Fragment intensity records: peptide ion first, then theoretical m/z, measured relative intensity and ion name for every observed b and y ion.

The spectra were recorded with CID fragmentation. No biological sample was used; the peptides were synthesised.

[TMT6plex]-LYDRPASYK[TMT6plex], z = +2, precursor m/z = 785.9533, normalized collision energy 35
  343.254 (rel. 7) "b(1)"
  376.276 (rel. 15) "y(1)"
  473.271 (rel. 1) "b(6)++"
  475.785 (rel. 100) "y(6)++"
  506.318 (rel. 7) "b(2)"
  516.787 (rel. 2) "b(7)++"
  533.298 (rel. 2) "y(7)++"
  539.339 (rel. 7) "y(2)"
  598.319 (rel. 5) "b(8)++"
  614.830 (rel. 4) "y(8)++"
  621.345 (rel. 72) "b(3)"
  626.371 (rel. 9) "y(3)"
  697.408 (rel. 7) "y(4)"
  794.461 (rel. 37) "y(5)"
  945.536 (rel. 3) "b(6)"
  950.562 (rel. 45) "y(6)"
  1032.568 (rel. 2) "b(7)"
  1065.589 (rel. 4) "y(7)"
  1195.631 (rel. 8) "b(8)"
  1228.652 (rel. 9) "y(8)"

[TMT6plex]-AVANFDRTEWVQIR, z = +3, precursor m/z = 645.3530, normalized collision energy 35
  288.203 (rel. 2) "y(2)"
  301.207 (rel. 5) "b(1)"
  400.276 (rel. 8) "b(2)"
  416.262 (rel. 5) "y(3)"
  471.313 (rel. 6) "b(3)"
  502.280 (rel. 16) "b(7)++"
  515.330 (rel. 9) "y(4)"
  544.304 (rel. 100) "y(8)++"
  552.804 (rel. 3) "b(8)++"
  585.356 (rel. 13) "b(4)"
  601.817 (rel. 9) "y(9)++"
  617.325 (rel. 37) "b(9)++"
  675.352 (rel. 5) "y(10)++"
  701.409 (rel. 28) "y(5)"
  710.365 (rel. 16) "b(10)++"
  732.424 (rel. 7) "b(5)"
  759.899 (rel. 25) "b(11)++"
  767.892 (rel. 10) "y(12)++"
  817.426 (rel. 12) "y(13)++"
  823.928 (rel. 58) "b(12)++"
  830.452 (rel. 7) "y(6)"
  847.451 (rel. 36) "b(6)"
  880.470 (rel. 20) "b(13)++"
  931.500 (rel. 15) "y(7)"
  1087.601 (rel. 2) "y(8)"

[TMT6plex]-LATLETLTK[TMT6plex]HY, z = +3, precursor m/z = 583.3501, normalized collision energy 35
  319.140 (rel. 22) "y(2)"
  338.703 (rel. 2) "y(3)++"
  343.254 (rel. 2) "b(1)"
  389.226 (rel. 9) "y(4)++"
  414.291 (rel. 2) "b(2)"
  445.768 (rel. 7) "y(5)++"
  496.292 (rel. 22) "y(6)++"
  515.339 (rel. 5) "b(3)"
  560.814 (rel. 3) "y(7)++"
  617.356 (rel. 1) "y(8)++"
  628.423 (rel. 8) "b(4)"
  667.880 (rel. 1) "y(9)++"
  676.398 (rel. 10) "y(3)"
  703.398 (rel. 4) "y(10)++"
  715.455 (rel. 100) "b(9)++"
  757.466 (rel. 21) "b(5)"
  777.446 (rel. 15) "y(4)"
  783.985 (rel. 1) "b(10)++"
  858.513 (rel. 12) "b(6)"
  890.530 (rel. 2) "y(5)"
  971.597 (rel. 3) "b(7)"
  991.577 (rel. 2) "y(6)"
  1072.645 (rel. 1) "b(8)"

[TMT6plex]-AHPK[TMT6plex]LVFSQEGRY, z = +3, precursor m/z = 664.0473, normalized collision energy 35
  301.207 (rel. 11) "b(1)"
  370.172 (rel. 3) "y(6)++"
  395.204 (rel. 19) "y(3)"
  438.266 (rel. 29) "b(2)"
  443.706 (rel. 3) "y(7)++"
  446.792 (rel. 11) "b(4)++"
  503.334 (rel. 10) "b(5)++"
  524.246 (rel. 5) "y(4)"
  549.783 (rel. 5) "y(9)++"
  552.868 (rel. 32) "b(6)++"
  626.403 (rel. 18) "b(7)++"
  652.305 (rel. 8) "y(5)"
  669.919 (rel. 1) "b(8)++"
  728.411 (rel. 4) "y(10)++"
  733.948 (rel. 18) "b(9)++"
  739.337 (rel. 7) "y(6)"
  776.938 (rel. 100) "y(11)++"
  798.469 (rel. 44) "b(10)++"
  826.980 (rel. 11) "b(11)++"
  845.467 (rel. 26) "y(12)++"
  886.405 (rel. 16) "y(7)"
  985.474 (rel. 7) "y(8)"
  1098.558 (rel. 5) "y(9)"

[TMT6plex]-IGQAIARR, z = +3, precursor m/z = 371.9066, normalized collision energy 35
  175.119 (rel. 70) "y(1)"
  201.632 (rel. 12) "y(3)++"
  258.174 (rel. 18) "y(4)++"
  293.693 (rel. 30) "y(5)++"
  331.220 (rel. 12) "y(2)"
  343.254 (rel. 30) "b(1)"
  357.722 (rel. 45) "y(6)++"
  386.233 (rel. 42) "y(7)++"
  400.276 (rel. 24) "b(2)"
  402.257 (rel. 55) "y(3)"
  470.301 (rel. 100) "b(7)++"
  515.341 (rel. 21) "y(4)"
  528.334 (rel. 67) "b(3)"
  586.378 (rel. 9) "y(5)"
  599.371 (rel. 73) "b(4)"
  712.456 (rel. 6) "b(5)"
  783.493 (rel. 6) "b(6)"

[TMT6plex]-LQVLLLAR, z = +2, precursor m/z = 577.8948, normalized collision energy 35
  175.119 (rel. 16) "y(1)"
  246.156 (rel. 2) "y(2)"
  343.254 (rel. 52) "b(1)"
  359.240 (rel. 7) "y(3)"
  406.771 (rel. 1) "y(7)++"
  471.313 (rel. 26) "b(2)"
  472.324 (rel. 14) "y(4)"
  570.381 (rel. 29) "b(3)"
  585.408 (rel. 14) "y(5)"
  683.465 (rel. 51) "b(4)"
  684.477 (rel. 35) "y(6)"
  796.549 (rel. 77) "b(5)"
  812.535 (rel. 100) "y(7)"
  909.633 (rel. 46) "b(6)"
  980.671 (rel. 33) "b(7)"

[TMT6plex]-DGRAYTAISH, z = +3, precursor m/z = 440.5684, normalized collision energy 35
  156.077 (rel. 20) "y(1)"
  243.109 (rel. 10) "y(2)"
  279.664 (rel. 4) "b(3)++"
  315.182 (rel. 1) "b(4)++"
  345.197 (rel. 33) "b(1)"
  346.174 (rel. 6) "y(6)++"
  356.193 (rel. 2) "y(3)"
  396.714 (rel. 6) "b(5)++"
  402.219 (rel. 3) "b(2)"
  427.230 (rel. 5) "y(4)"
  447.238 (rel. 3) "b(6)++"
  459.743 (rel. 1) "y(8)++"
  482.756 (rel. 40) "b(7)++"
  488.254 (rel. 30) "y(9)++"
  528.278 (rel. 4) "y(5)"
  539.298 (rel. 86) "b(8)++"
  558.320 (rel. 1) "b(3)"
  582.814 (rel. 100) "b(9)++"
  964.505 (rel. 3) "b(7)"

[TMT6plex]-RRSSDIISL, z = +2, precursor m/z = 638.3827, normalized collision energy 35
  219.134 (rel. 1) "y(2)"
  358.722 (rel. 3) "b(4)++"
  386.271 (rel. 4) "b(1)"
  416.235 (rel. 100) "b(5)++"
  472.777 (rel. 16) "b(6)++"
  529.319 (rel. 13) "b(7)++"
  542.372 (rel. 6) "b(2)"
  560.329 (rel. 6) "y(5)"
  572.835 (rel. 9) "b(8)++"
  734.393 (rel. 2) "y(7)"
  831.463 (rel. 2) "b(5)"
  890.494 (rel. 3) "y(8)"

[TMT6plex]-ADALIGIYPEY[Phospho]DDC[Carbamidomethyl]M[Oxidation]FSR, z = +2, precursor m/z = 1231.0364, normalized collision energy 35
  409.219 (rel. 1) "y(3)"
  416.234 (rel. 34) "b(2)"
  487.271 (rel. 21) "b(3)"
  556.255 (rel. 2) "y(4)"
  600.355 (rel. 46) "b(4)"
  708.236 (rel. 1) "y(10)++"
  713.440 (rel. 68) "b(5)"
  716.285 (rel. 26) "y(5)"
  770.461 (rel. 51) "b(6)"
  789.767 (rel. 9) "y(11)++"
  831.312 (rel. 23) "y(6)"
  846.310 (rel. 3) "y(12)++"
  874.820 (rel. 7) "y(13)++"
  883.545 (rel. 86) "b(7)"
  931.362 (rel. 5) "y(14)++"
  946.339 (rel. 7) "y(7)"
  987.904 (rel. 3) "y(15)++"
  1023.423 (rel. 5) "y(16)++"
  1046.608 (rel. 100) "b(8)"
  1080.936 (rel. 8) "y(17)++"
  1143.661 (rel. 12) "b(9)"
  1189.369 (rel. 24) "y(8)"
  1272.704 (rel. 7) "b(10)"
  1318.412 (rel. 7) "y(9)"
  1415.464 (rel. 66) "y(10)"
  1515.733 (rel. 19) "b(11)"
  1578.528 (rel. 51) "y(11)"
  1630.760 (rel. 18) "b(12)"
  1691.612 (rel. 7) "y(12)"
  1745.787 (rel. 24) "b(13)"
  1748.633 (rel. 48) "y(13)"
  1861.717 (rel. 12) "y(14)"
  1905.818 (rel. 3) "b(14)"
  1974.801 (rel. 4) "y(15)"

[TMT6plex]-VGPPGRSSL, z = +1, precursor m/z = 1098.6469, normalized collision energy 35
  329.239 (rel. 13) "b(1)"
  386.260 (rel. 19) "b(2)"
  462.267 (rel. 7) "y(4)"
  483.313 (rel. 11) "b(3)"
  519.289 (rel. 4) "y(5)"
  580.366 (rel. 2) "b(4)"
  616.341 (rel. 6) "y(6)"
  637.387 (rel. 21) "b(5)"
  713.394 (rel. 64) "y(7)"
  770.416 (rel. 73) "y(8)"
  793.488 (rel. 100) "b(6)"
  880.520 (rel. 34) "b(7)"
  967.552 (rel. 68) "b(8)"